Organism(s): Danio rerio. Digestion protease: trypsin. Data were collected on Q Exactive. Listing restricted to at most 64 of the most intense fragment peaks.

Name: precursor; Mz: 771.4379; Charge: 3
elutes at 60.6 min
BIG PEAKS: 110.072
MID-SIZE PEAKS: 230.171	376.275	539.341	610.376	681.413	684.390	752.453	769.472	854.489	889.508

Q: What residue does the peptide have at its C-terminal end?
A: K, lysine.

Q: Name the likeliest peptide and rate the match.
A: [TMT6plex]-QTPQIGVIEDLHAAAYK[TMT6plex] 0.99

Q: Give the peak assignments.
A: 376.275 [y1], 539.341 [y2], 610.376 [y3], 681.413 [y4], 752.453 [y5], 889.508 [y6], 684.390 [b4], 854.489 [b6], 110.072 [imm(H)], 230.171 [cleaved tag]

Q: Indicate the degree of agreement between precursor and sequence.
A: m/z calculated: 771.4387. Resulting error: -1.0 ppm.

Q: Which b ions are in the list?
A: b4 and b6.

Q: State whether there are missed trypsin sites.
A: Zero missed sites.